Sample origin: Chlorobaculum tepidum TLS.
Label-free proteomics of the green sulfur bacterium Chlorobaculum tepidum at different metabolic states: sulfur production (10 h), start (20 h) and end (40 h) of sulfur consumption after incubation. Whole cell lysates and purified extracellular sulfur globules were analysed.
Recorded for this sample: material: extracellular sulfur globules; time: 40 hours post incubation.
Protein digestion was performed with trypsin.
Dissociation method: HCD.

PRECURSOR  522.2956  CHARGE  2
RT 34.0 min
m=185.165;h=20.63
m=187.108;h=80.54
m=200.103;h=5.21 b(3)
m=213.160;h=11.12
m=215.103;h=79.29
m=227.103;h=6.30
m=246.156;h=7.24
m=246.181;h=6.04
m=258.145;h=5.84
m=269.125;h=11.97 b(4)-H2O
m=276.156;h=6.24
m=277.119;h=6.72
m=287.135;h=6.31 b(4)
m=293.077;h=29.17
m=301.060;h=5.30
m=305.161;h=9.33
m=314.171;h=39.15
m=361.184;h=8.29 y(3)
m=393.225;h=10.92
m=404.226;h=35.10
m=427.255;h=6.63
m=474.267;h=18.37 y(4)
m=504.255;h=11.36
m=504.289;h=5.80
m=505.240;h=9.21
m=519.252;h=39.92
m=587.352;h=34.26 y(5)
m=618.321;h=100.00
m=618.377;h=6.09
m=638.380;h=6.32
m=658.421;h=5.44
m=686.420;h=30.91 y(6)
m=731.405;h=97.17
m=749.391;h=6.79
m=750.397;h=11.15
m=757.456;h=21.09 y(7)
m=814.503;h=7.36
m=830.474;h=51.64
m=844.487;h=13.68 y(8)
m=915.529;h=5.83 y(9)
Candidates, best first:
1. AGASAVILADR (high)
Modified residues: none
Elemental formula: C44H78N14O15
Calculated mass: 1042.5771 Da
Precursor mass error: -0.4 ppm
From protein: Formate-dependent phosphoribosylglycinamide formyltransferase (purT, Q8KDJ0)
Protein positions: 312-322
Stretches of unproven order: A1-G2, A9-R11
Probably mixed in: DVVIVDTAGR, charge 2, m/z 522.79; its peaks: 215.103 -> b(2), 314.171 -> b(3), 404.226 -> y(4), 427.255 -> b(4), 519.252 -> y(5), 618.321 -> y(6), 731.405 -> y(7), 830.474 -> y(8)